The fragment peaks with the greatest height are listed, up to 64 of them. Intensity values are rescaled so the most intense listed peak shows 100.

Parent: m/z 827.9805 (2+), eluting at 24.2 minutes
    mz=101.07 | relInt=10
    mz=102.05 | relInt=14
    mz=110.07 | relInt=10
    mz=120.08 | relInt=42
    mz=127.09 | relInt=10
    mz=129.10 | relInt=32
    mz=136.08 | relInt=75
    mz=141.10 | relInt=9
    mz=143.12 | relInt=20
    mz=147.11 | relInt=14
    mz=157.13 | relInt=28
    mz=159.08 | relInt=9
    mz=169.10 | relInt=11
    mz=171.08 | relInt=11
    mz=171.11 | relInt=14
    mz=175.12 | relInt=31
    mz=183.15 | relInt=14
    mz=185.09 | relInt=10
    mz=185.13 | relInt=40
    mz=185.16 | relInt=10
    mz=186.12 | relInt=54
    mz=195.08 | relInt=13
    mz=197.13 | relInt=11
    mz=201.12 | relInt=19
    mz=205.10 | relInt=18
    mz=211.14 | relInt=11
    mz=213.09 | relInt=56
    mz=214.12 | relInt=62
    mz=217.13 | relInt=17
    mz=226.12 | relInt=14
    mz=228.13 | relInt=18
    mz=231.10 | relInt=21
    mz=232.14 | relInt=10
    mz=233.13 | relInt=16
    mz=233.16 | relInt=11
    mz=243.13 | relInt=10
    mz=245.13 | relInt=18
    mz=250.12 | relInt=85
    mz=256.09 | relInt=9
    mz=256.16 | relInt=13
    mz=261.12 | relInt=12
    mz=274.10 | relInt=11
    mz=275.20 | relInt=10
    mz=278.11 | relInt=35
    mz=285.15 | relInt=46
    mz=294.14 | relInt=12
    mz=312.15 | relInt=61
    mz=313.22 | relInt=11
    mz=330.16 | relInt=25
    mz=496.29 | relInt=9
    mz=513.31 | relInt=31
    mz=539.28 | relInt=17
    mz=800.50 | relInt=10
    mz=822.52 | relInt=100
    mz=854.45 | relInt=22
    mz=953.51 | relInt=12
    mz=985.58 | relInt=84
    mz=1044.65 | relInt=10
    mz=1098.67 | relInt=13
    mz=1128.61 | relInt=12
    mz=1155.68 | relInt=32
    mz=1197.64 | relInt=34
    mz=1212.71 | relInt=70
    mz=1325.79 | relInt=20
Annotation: 102.05 a1; 136.08 imm Y; 143.12 internal LG-CO; 171.11 internal LG; 175.12 y1; 183.15 internal LP-CO; 197.13 internal PV; 201.12 internal TV; 211.14 internal LP; 213.09 b2-H2O; 228.13 internal LGG; 231.10 b2; 233.13 internal YP-CO; 261.12 internal YP; 312.15 b3-H2O; 330.16 b3; 496.29 y5-NH3; 513.31 y5; 539.28 b6-H2O; 822.52 y8; 985.58 y9; 1098.67 y10; 1155.68 y11; 1212.71 y12; 1325.79 y13
Call: ETVLGGIYPVLPLGAR - secure
Modified residues: none
Intensity explained: 50%
Bond coverage: 9 of 15
Observed mass: 1653.946 Da
Residues the ladder does not order: E1-T2, P9-L11, P12-A15

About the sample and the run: The digest was prepared with trypsin. The measurements used Q Exactive HF as the mass spectrometer and HCD for fragmentation.